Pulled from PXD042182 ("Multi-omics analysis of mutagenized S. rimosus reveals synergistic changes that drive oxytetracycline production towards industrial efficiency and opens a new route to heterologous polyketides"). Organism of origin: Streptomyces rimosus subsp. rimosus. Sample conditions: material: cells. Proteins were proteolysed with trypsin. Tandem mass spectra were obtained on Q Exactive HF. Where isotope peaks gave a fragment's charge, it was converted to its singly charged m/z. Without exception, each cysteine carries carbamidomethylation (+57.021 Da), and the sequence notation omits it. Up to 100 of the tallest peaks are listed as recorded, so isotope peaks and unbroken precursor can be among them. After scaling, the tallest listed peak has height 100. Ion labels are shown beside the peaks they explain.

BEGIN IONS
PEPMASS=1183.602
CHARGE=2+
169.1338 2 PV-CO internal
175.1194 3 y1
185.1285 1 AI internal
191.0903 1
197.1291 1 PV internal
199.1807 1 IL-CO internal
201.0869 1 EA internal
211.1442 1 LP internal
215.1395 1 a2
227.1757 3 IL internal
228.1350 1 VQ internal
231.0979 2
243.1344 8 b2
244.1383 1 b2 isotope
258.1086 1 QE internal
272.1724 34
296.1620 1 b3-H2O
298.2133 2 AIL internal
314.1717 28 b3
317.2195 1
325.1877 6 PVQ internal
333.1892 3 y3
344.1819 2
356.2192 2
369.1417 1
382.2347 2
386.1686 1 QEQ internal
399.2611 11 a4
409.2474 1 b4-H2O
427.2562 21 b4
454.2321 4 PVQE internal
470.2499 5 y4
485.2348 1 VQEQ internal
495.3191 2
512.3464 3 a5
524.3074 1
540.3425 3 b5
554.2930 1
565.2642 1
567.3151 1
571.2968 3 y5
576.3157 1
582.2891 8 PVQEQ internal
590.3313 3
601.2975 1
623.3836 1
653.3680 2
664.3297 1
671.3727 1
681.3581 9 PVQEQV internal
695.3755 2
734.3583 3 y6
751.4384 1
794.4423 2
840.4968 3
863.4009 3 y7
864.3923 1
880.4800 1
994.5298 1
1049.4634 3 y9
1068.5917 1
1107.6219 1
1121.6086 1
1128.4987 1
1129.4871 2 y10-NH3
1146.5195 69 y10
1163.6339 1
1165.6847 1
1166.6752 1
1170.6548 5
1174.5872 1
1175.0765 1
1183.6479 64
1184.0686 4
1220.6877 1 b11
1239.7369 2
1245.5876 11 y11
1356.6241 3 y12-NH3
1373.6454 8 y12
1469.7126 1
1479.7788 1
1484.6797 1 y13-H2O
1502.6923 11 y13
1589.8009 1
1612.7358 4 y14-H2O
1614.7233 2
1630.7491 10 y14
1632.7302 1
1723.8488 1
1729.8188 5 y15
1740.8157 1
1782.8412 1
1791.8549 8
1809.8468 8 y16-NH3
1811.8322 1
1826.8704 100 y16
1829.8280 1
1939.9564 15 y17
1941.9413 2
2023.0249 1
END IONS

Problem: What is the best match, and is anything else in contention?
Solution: LEAILPVQEQVPGEEYTHGTR [very strong, 99%]